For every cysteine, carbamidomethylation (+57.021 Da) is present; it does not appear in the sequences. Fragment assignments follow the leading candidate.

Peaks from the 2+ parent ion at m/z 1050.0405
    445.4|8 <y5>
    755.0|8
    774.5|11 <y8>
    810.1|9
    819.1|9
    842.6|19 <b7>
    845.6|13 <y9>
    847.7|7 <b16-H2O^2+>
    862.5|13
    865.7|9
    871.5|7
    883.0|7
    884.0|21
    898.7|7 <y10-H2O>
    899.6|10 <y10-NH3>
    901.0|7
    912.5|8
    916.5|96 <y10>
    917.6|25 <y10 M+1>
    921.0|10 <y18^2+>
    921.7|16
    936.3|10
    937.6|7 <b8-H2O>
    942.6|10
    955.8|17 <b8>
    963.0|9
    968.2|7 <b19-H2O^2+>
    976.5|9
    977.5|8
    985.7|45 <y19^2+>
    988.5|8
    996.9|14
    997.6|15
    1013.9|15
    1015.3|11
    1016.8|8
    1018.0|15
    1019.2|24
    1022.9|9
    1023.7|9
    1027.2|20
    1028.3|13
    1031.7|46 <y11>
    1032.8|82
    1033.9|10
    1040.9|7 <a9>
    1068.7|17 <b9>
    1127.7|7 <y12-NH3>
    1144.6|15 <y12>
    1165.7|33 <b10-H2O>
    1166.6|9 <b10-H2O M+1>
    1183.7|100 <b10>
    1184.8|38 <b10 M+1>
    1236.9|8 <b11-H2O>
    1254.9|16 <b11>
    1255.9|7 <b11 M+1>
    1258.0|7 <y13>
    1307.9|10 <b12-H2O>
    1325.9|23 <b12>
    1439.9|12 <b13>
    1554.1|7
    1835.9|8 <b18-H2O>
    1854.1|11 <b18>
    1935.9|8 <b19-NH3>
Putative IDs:
- EERLANEILDAANNTGAAVK: 99%
Mods: none | Mass error: +0.5 ppm | Bond coverage: 11 of 19 | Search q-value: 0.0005 | Protein's organism: Bacillus subtilis | Specificity: one end was not made by the enzyme | Order taken from the database: R3-E7, N14-T15, G16-A18, V19-K20

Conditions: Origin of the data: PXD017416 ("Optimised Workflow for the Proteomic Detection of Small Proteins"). Organism: Bacillus subtilis subsp. subtilis str. 168. Sample conditions: strain: 168 trp+; material: cells (intracellular proteins); extract: Lys-C digest; method: LTQ Orbitrap Elite, CID. Fragmented using CID. Fragment masses are of low resolution, good to about 0.5 m/z.